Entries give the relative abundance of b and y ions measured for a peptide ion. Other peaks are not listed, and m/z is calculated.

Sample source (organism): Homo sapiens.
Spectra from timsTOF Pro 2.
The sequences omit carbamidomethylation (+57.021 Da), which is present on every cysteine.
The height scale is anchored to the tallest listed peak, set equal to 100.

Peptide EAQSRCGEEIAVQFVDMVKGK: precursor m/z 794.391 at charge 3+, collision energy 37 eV
#1 332.229 | 57% [y3]
#2 524.212 | 98% [b9++]
#3 526.284 | 77% [y9++]
#4 562.338 | 76% [y5]
#5 572.279 | 50% [b5]
#6 575.818 | 54% [y10++]
#7 580.754 | 76% [b10++]
#8 611.337 | 67% [y11++]
#9 616.272 | 90% [b11++]
#10 665.806 | 82% [b12++]
#11 677.365 | 46% [y6]
#12 729.836 | 68% [b13++]
#13 732.309 | 25% [b6]
#14 732.400 | 63% [y13++]
#15 776.433 | 89% [y7]
#16 789.331 | 57% [b7]
#17 796.921 | 69% [y14++]
#18 803.370 | 46% [b14++]
#19 825.432 | 44% [y15++]
#20 852.904 | 48% [b15++]
#21 905.447 | 23% [y16++]
#22 910.418 | 30% [b16++]
#23 918.373 | 39% [b8]
#24 923.502 | 49% [y8]
#25 975.938 | 29% [b17++]
#26 1047.416 | 65% [b9]
#27 1051.560 | 100% [y9]
#28 1091.043 | 37% [y19++]
#29 1150.629 | 52% [y10]
#30 1160.500 | 23% [b10]
#31 1221.666 | 63% [y11]
#32 1231.537 | 83% [b11]
#33 1330.606 | 34% [b12]

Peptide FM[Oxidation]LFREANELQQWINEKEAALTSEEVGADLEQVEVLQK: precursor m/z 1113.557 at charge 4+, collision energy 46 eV
#1 388.255 | 100% [y3]
#2 487.324 | 33% [y4]
#3 616.366 | 63% [y5]
#4 843.493 | 76% [y7]
#5 972.536 | 62% [y8]
#6 1085.620 | 33% [y9]
#7 1200.647 | 33% [y10]
#8 1267.614 | 7% [b10]
#9 1289.642 | 39% [b21++]
#10 1383.681 | 55% [b23++]
#11 1562.258 | 34% [b26++]

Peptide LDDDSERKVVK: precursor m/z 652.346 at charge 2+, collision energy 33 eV
#1 344.145 | 84% [b3]
#2 345.250 | 100% [y3]
#3 629.446 | 71% [y5]
#4 845.520 | 61% [y7]
#5 1058.511 | 41% [b9]
#6 1157.580 | 26% [b10]

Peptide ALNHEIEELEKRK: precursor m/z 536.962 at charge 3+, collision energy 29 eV
#1 283.140 | 55% [b5++]
#2 337.221 | 100% [y5++]
#3 401.743 | 50% [y6++]
#4 431.309 | 63% [y3]
#5 436.230 | 37% [b4]
#6 560.352 | 65% [y4]
#7 655.857 | 67% [y10++]
#8 673.436 | 44% [y5]
#9 678.357 | 59% [b6]
#10 712.878 | 58% [y11++]
#11 802.478 | 48% [y6]
#12 936.442 | 46% [b8]
#13 1173.647 | 37% [y9]

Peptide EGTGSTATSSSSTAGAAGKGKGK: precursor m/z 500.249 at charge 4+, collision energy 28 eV
#1 422.754 | 100% [y10++]
#2 473.277 | 52% [y11++]
#3 516.793 | 62% [y12++]
#4 533.220 | 58% [b6]
#5 560.309 | 61% [y13++]
#6 574.367 | 54% [y6]
#7 603.826 | 12% [y14++]
#8 645.404 | 41% [y7]
#9 647.341 | 39% [y15++]
#10 716.441 | 5% [y8]
#11 773.463 | 48% [y9]
#12 844.500 | 19% [y10]
#13 945.548 | 44% [y11]

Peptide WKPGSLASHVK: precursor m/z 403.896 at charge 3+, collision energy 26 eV
#1 246.181 | 40% [y2]
#2 271.158 | 54% [y5++]
#3 315.182 | 17% [b2]
#4 383.240 | 22% [y3]
#5 448.253 | 70% [y9++]
#6 470.272 | 65% [y4]
#7 512.301 | 95% [y10++]
#8 541.309 | 87% [y5]
#9 556.288 | 46% [b5]
#10 654.393 | 4% [y6]
#11 669.372 | 30% [b6]
#12 741.425 | 38% [y7]
#13 798.447 | 100% [y8]
#14 895.500 | 46% [y9]

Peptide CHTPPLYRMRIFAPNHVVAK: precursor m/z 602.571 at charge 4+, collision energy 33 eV
#1 298.097 | 70% [b2]
#2 317.218 | 79% [y3]
#3 399.145 | 100% [b3]
#4 416.287 | 46% [y4]
#5 553.346 | 46% [y5]
#6 667.389 | 20% [y6]
#7 713.366 | 60% [b11++]
#8 764.441 | 59% [y7]
#9 786.900 | 30% [b12++]
#10 927.966 | 96% [b15++]
#11 956.541 | 73% [y16++]
#12 1005.067 | 88% [y17++]

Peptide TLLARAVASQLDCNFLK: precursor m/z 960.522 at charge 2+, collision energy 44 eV
#1 260.197 | 100% [y2]
#2 399.260 | 88% [b4]
#3 407.265 | 57% [y3]
#4 521.308 | 35% [y4]
#5 555.361 | 39% [b5]
#6 626.398 | 89% [b6]
#7 681.339 | 37% [y5]
#8 725.467 | 66% [b7]
#9 796.366 | 61% [y6]
#10 796.504 | 57% [b8]
#11 883.536 | 28% [b9]
#12 1011.595 | 67% [b10]
#13 1124.541 | 49% [y9]
#14 1124.679 | 50% [b11]
#15 1239.706 | 39% [b12]
#16 1660.848 | 42% [b15]

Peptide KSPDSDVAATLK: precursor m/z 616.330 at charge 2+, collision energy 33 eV
#1 216.134 | 60% [b2]
#2 260.197 | 68% [y2]
#3 361.245 | 32% [y3]
#4 428.214 | 34% [b4]
#5 432.282 | 50% [y4]
#6 503.319 | 77% [y5]
#7 602.387 | 61% [y6]
#8 630.273 | 60% [b6]
#9 717.414 | 55% [y7]
#10 729.341 | 52% [b7]
#11 800.378 | 27% [b8]
#12 804.446 | 58% [y8]
#13 871.416 | 90% [b9]
#14 919.473 | 5% [y9]
#15 972.463 | 39% [b10]
#16 1016.526 | 96% [y10]
#17 1085.547 | 43% [b11]
#18 1103.558 | 100% [y11]

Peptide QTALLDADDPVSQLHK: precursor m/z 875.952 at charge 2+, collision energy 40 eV
#1 414.235 | 100% [b4]
#2 525.314 | 54% [y4]
#3 527.319 | 72% [b5]
#4 612.346 | 90% [y5]
#5 808.468 | 74% [y7]
#6 1224.585 | 38% [y11]
#7 1226.590 | 42% [b12]
#8 1337.670 | 38% [y12]

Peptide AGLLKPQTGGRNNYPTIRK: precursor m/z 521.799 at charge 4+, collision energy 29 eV
#1 517.346 | 44% [y4]
#2 609.839 | 6% [y10++]
#3 614.398 | 42% [y5]
#4 654.363 | 71% [b13++]
#5 777.462 | 34% [y6]
#6 801.429 | 100% [y14++]
#7 865.476 | 46% [y15++]
#8 866.509 | 53% [b9]